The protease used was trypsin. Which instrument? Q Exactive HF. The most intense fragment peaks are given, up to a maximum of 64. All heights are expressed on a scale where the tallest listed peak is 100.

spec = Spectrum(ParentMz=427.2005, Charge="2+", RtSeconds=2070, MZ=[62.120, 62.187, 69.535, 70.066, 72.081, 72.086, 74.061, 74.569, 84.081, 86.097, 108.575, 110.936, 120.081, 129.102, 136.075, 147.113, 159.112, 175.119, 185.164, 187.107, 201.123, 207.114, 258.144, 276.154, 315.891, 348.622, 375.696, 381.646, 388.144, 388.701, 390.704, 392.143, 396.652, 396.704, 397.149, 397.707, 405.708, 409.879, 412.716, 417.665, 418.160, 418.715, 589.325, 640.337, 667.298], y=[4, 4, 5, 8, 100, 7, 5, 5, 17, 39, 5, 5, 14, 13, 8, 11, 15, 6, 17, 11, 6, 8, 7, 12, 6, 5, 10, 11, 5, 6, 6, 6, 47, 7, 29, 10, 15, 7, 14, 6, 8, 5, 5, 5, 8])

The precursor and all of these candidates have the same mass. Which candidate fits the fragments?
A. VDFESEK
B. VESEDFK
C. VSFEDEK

VSFEDEK, labeled C. Matched b and y ions per candidate: 2 for A, 1 for B and 4 for C.

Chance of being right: 0.85
Fragment matches: 147.11 y_1 | 276.15 y_2 | 667.30 y_5 | 187.11 b_2 | 129.10 y_1-H2O | 258.14 y_2-H2O | 159.11 a_2 | 392.14 internal FED | 72.08 imm(V) | 84.08 imm(K-NH3) | 120.08 imm(F)